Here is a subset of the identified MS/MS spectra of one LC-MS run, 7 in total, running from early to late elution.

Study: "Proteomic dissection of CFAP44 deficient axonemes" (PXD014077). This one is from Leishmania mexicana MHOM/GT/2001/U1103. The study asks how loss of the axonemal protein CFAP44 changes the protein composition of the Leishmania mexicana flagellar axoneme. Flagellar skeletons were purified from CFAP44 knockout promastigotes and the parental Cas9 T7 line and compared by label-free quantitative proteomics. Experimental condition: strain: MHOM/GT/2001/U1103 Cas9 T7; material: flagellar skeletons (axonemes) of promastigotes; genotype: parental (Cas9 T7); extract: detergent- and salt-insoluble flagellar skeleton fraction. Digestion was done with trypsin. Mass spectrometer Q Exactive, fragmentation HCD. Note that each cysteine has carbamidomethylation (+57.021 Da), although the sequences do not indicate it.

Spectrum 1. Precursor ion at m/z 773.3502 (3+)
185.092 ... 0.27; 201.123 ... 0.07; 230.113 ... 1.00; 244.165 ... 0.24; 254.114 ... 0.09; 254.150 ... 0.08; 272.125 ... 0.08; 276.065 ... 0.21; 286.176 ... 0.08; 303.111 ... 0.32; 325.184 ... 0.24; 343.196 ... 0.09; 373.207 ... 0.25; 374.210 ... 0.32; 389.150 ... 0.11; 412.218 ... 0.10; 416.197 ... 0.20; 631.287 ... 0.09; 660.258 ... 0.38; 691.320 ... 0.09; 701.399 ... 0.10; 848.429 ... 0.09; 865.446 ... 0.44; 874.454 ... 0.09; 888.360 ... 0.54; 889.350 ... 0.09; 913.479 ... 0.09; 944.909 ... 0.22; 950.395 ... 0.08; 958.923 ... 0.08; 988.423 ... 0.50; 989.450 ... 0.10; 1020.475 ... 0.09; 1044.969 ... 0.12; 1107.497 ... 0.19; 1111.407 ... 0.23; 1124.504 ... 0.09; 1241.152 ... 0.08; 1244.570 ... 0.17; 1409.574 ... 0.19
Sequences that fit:
- SAALSLGCCHHSGDQYGWRR (90%)
Mods: only the fixed ones
Theoretical neutral mass: 2317.0229 Da
Intensity explained: 52%
From protein: Uncharacterized protein (LMXM_30_1670, E9B1W7)
Residues: 110-129
Species: Leishmania mexicana
Explained peaks:
| m/z | ion |
|---|---|
| 865.446 | y6 |
| 1124.504 | y9 |
| 631.287 | y10(2+) |
| 888.360 | y14(2+) |
| 944.909 | y15(2+) |
| 988.423 | y16(2+) |
| 1044.969 | y17(2+) |
| 230.113 | b3 |
| 343.196 | b4 |
| 848.429 | y6-NH3 |
| 1020.475 | y8-NH3 |
| 1107.497 | y9-NH3 |
| 1244.570 | y10-NH3 |
| 691.320 | y11-NH3(2+) |
| 325.184 | b4-H2O |
| 412.218 | b5-H2O |
| 201.123 | int LS |

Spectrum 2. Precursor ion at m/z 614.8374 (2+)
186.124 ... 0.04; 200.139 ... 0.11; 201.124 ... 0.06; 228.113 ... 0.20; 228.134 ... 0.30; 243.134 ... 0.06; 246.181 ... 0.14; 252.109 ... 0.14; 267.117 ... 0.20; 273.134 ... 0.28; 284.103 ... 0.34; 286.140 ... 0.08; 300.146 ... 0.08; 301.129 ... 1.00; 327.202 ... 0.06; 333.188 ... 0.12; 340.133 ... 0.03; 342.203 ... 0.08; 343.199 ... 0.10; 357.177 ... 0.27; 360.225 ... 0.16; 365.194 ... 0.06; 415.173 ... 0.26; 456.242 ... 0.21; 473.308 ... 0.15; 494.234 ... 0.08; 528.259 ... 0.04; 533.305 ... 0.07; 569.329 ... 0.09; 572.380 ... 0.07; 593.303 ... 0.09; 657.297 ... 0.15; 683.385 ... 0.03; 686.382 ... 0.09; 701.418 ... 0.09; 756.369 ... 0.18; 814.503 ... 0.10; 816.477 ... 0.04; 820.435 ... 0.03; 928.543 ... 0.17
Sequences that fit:
- YHNIEVLNVK (99%)
Mods: none
Theoretical neutral mass: 1227.6612 Da
Intensity explained: 74%
Explained peaks:
| m/z | ion |
|---|---|
| 246.181 | y2 |
| 360.225 | y3 |
| 473.308 | y4 |
| 572.380 | y5 |
| 701.418 | y6 |
| 814.503 | y7 |
| 928.543 | y8 |
| 533.305 | y9(2+) |
| 301.129 | b2 |
| 415.173 | b3 |
| 528.259 | b4 |
| 657.297 | b5 |
| 756.369 | b6 |
| 343.199 | y3-NH3 |
| 342.203 | y6-H2O(2+) |
| 273.134 | a2 |
| 200.139 | int NI-CO |
| 228.134 | int NI |
| 243.134 | int IE |
| 252.109 | int HN |
| 327.202 | int VLN |
| 357.177 | int NIE |
| 365.194 | int HNI |
| 456.242 | int NIEV |
| 494.234 | int HNIE |

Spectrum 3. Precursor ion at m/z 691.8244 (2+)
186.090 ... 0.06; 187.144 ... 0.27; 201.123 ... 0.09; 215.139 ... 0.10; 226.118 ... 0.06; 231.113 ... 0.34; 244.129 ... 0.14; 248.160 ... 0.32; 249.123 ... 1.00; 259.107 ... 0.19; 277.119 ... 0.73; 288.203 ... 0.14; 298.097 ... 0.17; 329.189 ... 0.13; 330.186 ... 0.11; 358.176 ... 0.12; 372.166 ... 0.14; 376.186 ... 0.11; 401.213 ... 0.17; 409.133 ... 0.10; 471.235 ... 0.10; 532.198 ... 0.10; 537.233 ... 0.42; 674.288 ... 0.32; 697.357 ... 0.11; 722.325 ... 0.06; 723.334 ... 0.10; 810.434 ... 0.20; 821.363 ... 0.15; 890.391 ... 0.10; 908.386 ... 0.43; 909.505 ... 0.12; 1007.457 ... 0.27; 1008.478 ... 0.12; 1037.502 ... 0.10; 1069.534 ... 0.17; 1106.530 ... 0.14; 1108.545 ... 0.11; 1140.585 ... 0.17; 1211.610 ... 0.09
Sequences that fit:
- EFVVSFHCETK (99%)
Mods: only the fixed ones
Theoretical neutral mass: 1381.6336 Da
Intensity explained: 61%
From protein: EF-hand domain-containing family member C2 (LMXM_25_1460, E9AXM7)
Residues: 477-487
Species: Leishmania mexicana
Explained peaks:
| m/z | ion |
|---|---|
| 248.160 | y2 |
| 537.233 | y4 |
| 674.288 | y5 |
| 821.363 | y6 |
| 908.386 | y7 |
| 1007.457 | y8 |
| 1106.530 | y9 |
| 277.119 | b2 |
| 376.186 | b3 |
| 890.391 | y7-H2O |
| 259.107 | b2-H2O |
| 358.176 | b3-H2O |
| 249.123 | a2 |
| 298.097 | int HC |
| 372.166 | int SFH |
| 471.235 | int VSFH |
| 532.198 | int SFHC |

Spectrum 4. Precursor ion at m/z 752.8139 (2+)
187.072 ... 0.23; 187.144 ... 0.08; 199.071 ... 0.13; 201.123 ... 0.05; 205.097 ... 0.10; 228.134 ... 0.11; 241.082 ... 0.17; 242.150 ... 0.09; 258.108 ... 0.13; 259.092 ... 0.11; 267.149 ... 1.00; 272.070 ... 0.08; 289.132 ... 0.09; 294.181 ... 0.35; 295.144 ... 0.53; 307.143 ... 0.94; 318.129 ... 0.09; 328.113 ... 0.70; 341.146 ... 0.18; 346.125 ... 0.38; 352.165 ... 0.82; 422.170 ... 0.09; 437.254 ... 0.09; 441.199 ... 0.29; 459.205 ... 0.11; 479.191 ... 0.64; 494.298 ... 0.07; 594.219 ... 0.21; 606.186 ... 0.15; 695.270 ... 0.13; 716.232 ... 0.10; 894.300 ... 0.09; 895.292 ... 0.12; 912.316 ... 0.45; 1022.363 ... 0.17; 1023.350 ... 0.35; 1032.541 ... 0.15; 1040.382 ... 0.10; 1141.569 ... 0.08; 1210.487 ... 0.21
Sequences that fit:
- FFGLQCGTDGDCK (99%)
Mods: only the fixed ones
Theoretical neutral mass: 1503.6123 Da
Intensity explained: 63%
From protein: Profilin (LMXM_31_0520, E9B2H5)
Residues: 69-81
Species: Leishmania mexicana
Explained peaks:
| m/z | ion |
|---|---|
| 307.143 | y2 |
| 422.170 | y3 |
| 479.191 | y4 |
| 594.219 | y5 |
| 695.270 | y6 |
| 912.316 | y8 |
| 1040.382 | y9 |
| 1210.487 | y11 |
| 295.144 | b2 |
| 352.165 | b3 |
| 289.132 | y2-H2O |
| 894.300 | y8-H2O |
| 895.292 | y8-NH3 |
| 1022.363 | y9-H2O |
| 1023.350 | y9-NH3 |
| 267.149 | a2 |
| 205.097 | int FG |
| 242.150 | int LQ |
| 459.205 | int GLQC |

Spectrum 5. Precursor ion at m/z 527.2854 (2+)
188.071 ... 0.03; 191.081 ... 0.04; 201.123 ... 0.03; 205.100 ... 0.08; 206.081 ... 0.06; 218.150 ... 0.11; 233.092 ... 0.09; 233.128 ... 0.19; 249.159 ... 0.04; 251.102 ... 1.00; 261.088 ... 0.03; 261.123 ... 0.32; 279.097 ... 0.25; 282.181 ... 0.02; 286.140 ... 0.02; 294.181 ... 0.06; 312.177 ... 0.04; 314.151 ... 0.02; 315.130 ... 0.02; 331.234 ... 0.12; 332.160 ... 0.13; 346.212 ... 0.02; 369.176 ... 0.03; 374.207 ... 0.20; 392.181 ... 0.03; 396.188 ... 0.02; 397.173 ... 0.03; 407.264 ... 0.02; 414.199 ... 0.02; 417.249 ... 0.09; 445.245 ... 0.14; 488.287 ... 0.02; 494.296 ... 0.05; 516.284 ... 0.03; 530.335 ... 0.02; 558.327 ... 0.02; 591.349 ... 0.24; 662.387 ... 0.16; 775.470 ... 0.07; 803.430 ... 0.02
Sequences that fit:
- DYLAPYIAK (99%)
Mods: none
Theoretical neutral mass: 1052.5542 Da
Intensity explained: 78%
From protein: Coiled-coil domain-containing protein 135 (LMXM_05_1020, E9AKK8)
Residues: 782-790
Species: Leishmania mexicana
Explained peaks:
| m/z | ion |
|---|---|
| 218.150 | y2 |
| 331.234 | y3 |
| 494.296 | y4 |
| 591.349 | y5 |
| 662.387 | y6 |
| 775.470 | y7 |
| 279.097 | b2 |
| 392.181 | b3 |
| 201.123 | y2-NH3 |
| 261.088 | b2-H2O |
| 251.102 | a2 |
| 233.128 | int PY-CO |
| 261.123 | int PY |
| 282.181 | int LAP |
| 332.160 | int APY |
| 374.207 | int PYI |
| 445.245 | int YLAP |

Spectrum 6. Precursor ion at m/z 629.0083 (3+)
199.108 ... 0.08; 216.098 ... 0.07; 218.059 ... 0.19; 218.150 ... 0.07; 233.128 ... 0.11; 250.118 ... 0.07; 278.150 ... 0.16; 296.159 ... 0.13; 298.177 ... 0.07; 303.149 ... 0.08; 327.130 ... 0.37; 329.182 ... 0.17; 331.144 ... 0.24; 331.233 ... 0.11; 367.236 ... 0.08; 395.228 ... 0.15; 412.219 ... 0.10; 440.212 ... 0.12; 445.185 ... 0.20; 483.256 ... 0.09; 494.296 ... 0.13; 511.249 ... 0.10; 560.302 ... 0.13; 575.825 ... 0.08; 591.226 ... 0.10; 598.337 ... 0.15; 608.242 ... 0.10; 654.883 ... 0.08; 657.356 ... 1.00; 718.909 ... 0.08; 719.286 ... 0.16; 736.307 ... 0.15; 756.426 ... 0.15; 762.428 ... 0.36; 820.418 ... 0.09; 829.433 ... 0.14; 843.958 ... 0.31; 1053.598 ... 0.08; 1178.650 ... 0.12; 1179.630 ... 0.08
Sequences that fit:
- TPYSQLPLRPVSGQWR (90%)
Mods: none
Theoretical neutral mass: 1884.0006 Da
Intensity explained: 24%
From protein: Uncharacterized protein (LMXM_06_0660, E9AKU5)
Residues: 388-403
Species: Leishmania mexicana
Explained peaks:
| m/z | ion |
|---|---|
| 829.433 | y7 |
| 598.337 | y10(2+) |
| 654.883 | y11(2+) |
| 718.909 | y12(2+) |
| 762.428 | y13(2+) |
| 843.958 | y14(2+) |
| 199.108 | b2 |
| 1178.650 | y10-NH3 |
| 329.182 | int SQL |
Further peaks fit a co-eluting peptide: CGINYQPPTVVPGGDLAK/3 at m/z 629.32, with b2 218.059, y2 218.150, b3 331.144, y3 331.233, b4 445.185, y6 560.302, y7 657.356, b6 736.307, y8 756.426, y11 1053.598

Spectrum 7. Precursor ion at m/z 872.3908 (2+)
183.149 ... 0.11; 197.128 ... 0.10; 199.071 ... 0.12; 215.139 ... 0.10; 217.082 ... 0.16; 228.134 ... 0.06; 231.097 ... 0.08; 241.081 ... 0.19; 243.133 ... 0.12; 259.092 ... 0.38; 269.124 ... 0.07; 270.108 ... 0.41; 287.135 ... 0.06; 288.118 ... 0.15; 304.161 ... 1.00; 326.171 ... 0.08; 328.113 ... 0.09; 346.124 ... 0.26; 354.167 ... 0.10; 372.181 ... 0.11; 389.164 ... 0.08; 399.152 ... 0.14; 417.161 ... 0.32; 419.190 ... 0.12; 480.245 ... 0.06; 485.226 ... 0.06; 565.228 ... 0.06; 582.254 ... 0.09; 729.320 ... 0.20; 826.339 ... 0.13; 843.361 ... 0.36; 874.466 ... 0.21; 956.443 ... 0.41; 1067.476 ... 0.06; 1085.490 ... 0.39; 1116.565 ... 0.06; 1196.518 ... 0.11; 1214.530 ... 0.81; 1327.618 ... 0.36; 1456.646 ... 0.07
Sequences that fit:
- ASEEIEELNFYDER (99%)
Mods: none
Theoretical neutral mass: 1742.7635 Da
Intensity explained: 88%
From protein: Flagellar attachment zone protein 1 conserved domain-containing protein (LMXM_22_1320, E9AVW4)
Species: Leishmania mexicana
Explained peaks:
| m/z | ion |
|---|---|
| 304.161 | y2 |
| 419.190 | y3 |
| 582.254 | y4 |
| 729.320 | y5 |
| 843.361 | y6 |
| 956.443 | y7 |
| 1085.490 | y8 |
| 1214.530 | y9 |
| 1327.618 | y10 |
| 1456.646 | y11 |
| 288.118 | b3 |
| 417.161 | b4 |
| 287.135 | y2-NH3 |
| 565.228 | y4-NH3 |
| 826.339 | y6-NH3 |
| 1067.476 | y8-H2O |
| 1196.518 | y9-H2O |
| 270.108 | b3-H2O |
| 399.152 | b4-H2O |
| 389.164 | a4 |
| 199.071 | int SE-H2O |
| 215.139 | int EI-CO |
| 217.082 | int SE |
| 228.134 | int LN |
| 231.097 | int EE-CO |
| 241.081 | int EE-H2O |
| 243.133 | int EI |
| 259.092 | int EE |
| 328.113 | int SEE-H2O |
| 346.124 | int SEE |